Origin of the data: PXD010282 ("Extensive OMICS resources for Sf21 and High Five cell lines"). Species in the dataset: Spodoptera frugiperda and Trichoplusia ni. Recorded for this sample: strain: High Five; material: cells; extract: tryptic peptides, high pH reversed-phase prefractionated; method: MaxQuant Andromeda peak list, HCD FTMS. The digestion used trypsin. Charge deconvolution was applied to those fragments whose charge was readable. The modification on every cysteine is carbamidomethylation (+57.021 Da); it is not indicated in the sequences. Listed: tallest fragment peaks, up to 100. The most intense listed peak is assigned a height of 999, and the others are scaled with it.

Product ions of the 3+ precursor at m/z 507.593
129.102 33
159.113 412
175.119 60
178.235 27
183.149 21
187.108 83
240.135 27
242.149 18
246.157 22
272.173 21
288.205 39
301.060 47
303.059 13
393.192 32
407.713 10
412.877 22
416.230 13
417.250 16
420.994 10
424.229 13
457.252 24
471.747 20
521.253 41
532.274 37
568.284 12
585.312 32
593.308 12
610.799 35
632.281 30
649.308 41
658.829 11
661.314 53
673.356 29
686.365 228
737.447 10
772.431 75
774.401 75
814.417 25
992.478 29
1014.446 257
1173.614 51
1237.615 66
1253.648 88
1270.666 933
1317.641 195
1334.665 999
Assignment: SVPLRGFDQQM[+15.9949]AR (99%)
Calculated monoisotopic mass: 1519.7565 Da
Intensity explained: 76%
Backbone bonds with an ion: 7 of 12
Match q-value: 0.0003
Residues whose order the peaks leave open: S1-V2, L4-D8
Explained peaks:
y11 1334.665
y11-CH4SO 1270.666
a2 159.113
int PLRGFD 686.365
y11-NH3 1317.641
b2 187.108
y10 1237.615
y1 175.119
y10-CH4SO 1173.614
y5 649.308
y4 521.253
y10-NH3 2+ 610.799
y3 393.192
y5-CH4SO 585.312
y5-NH3 632.281
y4-CH4SO 457.252
y2 246.157
y11-H2O 2+ 658.829